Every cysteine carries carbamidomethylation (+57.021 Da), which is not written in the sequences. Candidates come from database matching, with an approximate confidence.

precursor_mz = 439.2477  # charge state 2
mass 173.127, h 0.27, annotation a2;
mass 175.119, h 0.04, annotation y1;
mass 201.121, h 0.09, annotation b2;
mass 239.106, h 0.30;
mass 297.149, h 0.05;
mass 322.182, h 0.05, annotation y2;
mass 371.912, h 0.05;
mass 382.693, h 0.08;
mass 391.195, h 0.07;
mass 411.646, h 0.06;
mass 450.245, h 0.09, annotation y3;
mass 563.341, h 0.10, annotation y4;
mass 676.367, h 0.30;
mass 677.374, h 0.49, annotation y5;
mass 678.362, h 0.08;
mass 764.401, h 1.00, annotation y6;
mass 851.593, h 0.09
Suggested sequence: ISNLQFR
Confidence: 99%
Calculated mass: 876.4818 Da
Precursor mass error: -1.0 ppm
Explained intensity: 67%
Protein: Coatomer subunit alpha (alphaCOP, O77285)
Protein positions: 1228-1234
Protein's organism: Drosophila melanogaster
Precursor neutral mass: 876.481 Da

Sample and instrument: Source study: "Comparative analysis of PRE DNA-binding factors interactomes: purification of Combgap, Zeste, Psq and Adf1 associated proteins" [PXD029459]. The sample under study is from Drosophila melanogaster. Affinity purification coupled to mass spectrometry was used to identify proteins associated with four Polycomb Response Element DNA-binding factors (Combgap, Psq, Zeste and Adf1) in Drosophila. Nuclear extracts from S2 cells were immunoprecipitated with polyclonal antibodies against each factor or with non-immune rabbit IgG as a control, each in triplicate. Experimental condition: strain: S2 cells; material: nuclear extract; extract: immunoprecipitation eluate. The proteins underwent trypsin digestion. Measured on Orbitrap Fusion Lumos.